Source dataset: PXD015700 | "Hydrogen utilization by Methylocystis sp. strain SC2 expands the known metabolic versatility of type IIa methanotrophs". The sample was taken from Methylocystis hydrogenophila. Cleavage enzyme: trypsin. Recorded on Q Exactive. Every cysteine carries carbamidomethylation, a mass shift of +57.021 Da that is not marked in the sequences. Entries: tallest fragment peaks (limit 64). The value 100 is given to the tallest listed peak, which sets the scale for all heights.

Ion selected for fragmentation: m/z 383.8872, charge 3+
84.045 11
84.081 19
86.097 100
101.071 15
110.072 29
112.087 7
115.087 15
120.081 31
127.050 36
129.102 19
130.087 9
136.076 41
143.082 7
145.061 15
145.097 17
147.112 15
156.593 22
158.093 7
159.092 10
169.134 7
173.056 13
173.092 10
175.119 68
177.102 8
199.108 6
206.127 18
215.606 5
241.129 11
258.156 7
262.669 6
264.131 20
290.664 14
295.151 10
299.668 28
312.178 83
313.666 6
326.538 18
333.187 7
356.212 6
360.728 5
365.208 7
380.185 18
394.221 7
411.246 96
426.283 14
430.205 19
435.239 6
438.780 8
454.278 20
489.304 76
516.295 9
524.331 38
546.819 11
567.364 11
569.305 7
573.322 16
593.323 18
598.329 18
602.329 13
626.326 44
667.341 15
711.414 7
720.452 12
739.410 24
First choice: GDTRPVLVHR - 0.99
Formula: C49H84N18O14; Monoisotopic mass: 1148.6414 Da; Error: -1.4 ppm; Intensity explained: 63%; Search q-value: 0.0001; Precursor neutral mass: 1148.640 Da; Stretches of unproven order: none
Fragment matches: 86.097 [immonium L/I], 110.072 [immonium H], 112.087 [immonium R-17], 145.061 [a2], 156.593 [y2^2+], 158.093 [y1-17], 173.056 [b2], 175.119 [y1], 206.127 [y3^2+], 215.606 [b4^2+], 258.156 [internal-TR], 262.669 [y4^2+], 264.131 [b5^2+], 295.151 [y2-17], 312.178 [y2], 313.666 [b6^2+], 326.538 [y8^3+], 360.728 [y6^2+], 394.221 [y3-17], 411.246 [y3], 430.205 [b4], 438.780 [y7^2+], 454.278 [internal-TRPV], 489.304 [y8^2+], 524.331 [y4], 546.819 [y9^2+], 598.329 [a6], 626.326 [b6], 711.414 [a7], 720.452 [y6], 739.410 [b7]